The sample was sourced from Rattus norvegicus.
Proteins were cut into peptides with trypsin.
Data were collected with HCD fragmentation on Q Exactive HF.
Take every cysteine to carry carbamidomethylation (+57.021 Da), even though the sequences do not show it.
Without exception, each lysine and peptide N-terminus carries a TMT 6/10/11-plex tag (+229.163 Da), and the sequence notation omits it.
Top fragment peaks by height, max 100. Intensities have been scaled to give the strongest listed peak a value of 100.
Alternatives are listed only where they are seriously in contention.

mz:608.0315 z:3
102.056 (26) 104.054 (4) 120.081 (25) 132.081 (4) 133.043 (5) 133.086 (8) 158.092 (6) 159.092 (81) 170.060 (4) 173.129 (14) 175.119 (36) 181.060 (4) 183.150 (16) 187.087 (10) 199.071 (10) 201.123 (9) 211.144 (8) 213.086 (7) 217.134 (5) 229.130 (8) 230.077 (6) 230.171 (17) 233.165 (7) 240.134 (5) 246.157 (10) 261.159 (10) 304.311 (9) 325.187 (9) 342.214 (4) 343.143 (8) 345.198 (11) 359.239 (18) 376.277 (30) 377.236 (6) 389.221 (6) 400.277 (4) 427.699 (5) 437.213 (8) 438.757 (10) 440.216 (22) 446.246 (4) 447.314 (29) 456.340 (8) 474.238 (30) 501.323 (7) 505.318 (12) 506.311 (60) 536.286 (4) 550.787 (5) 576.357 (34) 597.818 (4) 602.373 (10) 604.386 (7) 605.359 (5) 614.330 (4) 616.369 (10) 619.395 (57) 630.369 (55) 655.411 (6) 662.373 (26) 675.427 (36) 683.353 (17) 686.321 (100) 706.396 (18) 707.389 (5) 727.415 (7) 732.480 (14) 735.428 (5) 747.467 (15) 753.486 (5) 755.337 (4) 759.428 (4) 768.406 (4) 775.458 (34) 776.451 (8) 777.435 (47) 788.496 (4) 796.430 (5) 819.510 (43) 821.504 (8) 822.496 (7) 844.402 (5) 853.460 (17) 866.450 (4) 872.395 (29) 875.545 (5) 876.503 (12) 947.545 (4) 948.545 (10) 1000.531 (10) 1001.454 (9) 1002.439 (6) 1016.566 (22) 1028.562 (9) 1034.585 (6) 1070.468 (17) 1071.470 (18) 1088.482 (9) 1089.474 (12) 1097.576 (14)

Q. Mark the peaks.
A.
  102.06 Imm-E
  230.17 tag ion
  376.28 y1
  447.31 y2
  506.31 b2
  576.36 y3
  675.43 y4
  706.40 b4
  759.43 b5-H2O
  777.44 b5
  875.55 y6
  876.50 b6
  947.55 b7
  1016.57 b8-H2O
  1034.59 b8

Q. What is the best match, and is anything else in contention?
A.
#1 YIAEAVASIVEAK, probability 0.99
Probable co-eluting peptide: DEPDWESLIFLAR (3+), giving y1 175.12, y2 246.16, y3 359.24, b2 474.24, y5 619.40, b4 686.32, y6 732.48, y7 819.51, b7 1088.48